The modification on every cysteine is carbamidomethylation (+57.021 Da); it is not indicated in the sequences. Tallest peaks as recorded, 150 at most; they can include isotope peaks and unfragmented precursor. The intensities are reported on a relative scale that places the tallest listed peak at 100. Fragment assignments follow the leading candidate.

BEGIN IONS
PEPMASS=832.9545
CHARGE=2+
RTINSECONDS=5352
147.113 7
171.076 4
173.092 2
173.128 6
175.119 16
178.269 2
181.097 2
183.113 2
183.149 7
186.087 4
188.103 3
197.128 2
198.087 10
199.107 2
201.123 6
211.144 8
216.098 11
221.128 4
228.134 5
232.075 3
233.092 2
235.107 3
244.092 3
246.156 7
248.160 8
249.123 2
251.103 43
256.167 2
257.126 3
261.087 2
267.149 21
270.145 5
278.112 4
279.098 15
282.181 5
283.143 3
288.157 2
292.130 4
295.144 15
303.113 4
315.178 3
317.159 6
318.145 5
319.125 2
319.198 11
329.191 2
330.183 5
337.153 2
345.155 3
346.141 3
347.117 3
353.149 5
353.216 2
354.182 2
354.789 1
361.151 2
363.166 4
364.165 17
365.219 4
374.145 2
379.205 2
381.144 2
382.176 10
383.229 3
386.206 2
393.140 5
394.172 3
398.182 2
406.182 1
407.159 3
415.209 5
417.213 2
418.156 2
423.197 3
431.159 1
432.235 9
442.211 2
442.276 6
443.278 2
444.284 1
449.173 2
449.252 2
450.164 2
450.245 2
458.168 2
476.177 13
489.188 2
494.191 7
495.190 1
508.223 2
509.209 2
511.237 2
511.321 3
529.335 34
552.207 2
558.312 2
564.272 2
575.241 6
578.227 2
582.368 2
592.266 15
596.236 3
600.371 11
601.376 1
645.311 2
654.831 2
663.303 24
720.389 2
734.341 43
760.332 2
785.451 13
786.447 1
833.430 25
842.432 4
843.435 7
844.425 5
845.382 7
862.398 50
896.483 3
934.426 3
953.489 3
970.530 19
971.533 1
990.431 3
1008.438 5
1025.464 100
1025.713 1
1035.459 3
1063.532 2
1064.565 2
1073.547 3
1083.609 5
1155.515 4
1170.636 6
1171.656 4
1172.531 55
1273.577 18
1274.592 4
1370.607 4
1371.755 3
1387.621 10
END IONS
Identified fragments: 147.113 = y1, 248.160 = y2, 319.198 = y3, 529.335 = y5, 600.371 = y6, 785.451 = y8, 970.530 = y10, 1083.609 = y11, 1170.636 = y12, 295.144 = b2, 382.176 = b3, 511.321 = y5-H2O, 896.483 = y9-NH3, 364.165 = b3-H2O, 267.149 = a2, 354.182 = a3, 257.126 = internal GQA, 270.145 = internal SLS-H2O, 282.181 = internal API, 288.157 = internal SLS, 353.216 = internal APIA, 383.229 = internal PIAT, 386.206 = internal SLGQ, 601.376 = y6 M+1, 786.447 = y8 M+1, 971.533 = y10 M+1
Call: FFSLSLGQGQAPIATK (99%)
Mass error: +0.7 ppm
Neutral mass: 1663.894 Da
Order taken from the database: G7-Q8, G9-Q10, P12-I13
Probably co-isolated: DYNTFYQAACWAR [z=2] - 175.119 = y1, 246.156 = y2, 279.098 = b2, 393.140 = b3, 432.235 = y3, 494.191 = b4, 592.266 = y4, 663.303 = y5, 734.341 = y6, 862.398 = y7, 1025.464 = y8, 1172.531 = y9, 1273.577 = y10, 1387.621 = y11

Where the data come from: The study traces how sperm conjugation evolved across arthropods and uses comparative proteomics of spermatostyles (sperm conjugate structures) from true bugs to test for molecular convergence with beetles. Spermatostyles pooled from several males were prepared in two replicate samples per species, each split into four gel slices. Conditions of this sample: organism: Cuerna striata; material: spermatostyles (pooled from several males); extract: SDS-PAGE gel slice, in-gel tryptic digest; fraction: gel slice 2. Proteolytic enzyme: trypsin. Note that the instrument was Orbitrap Fusion Lumos.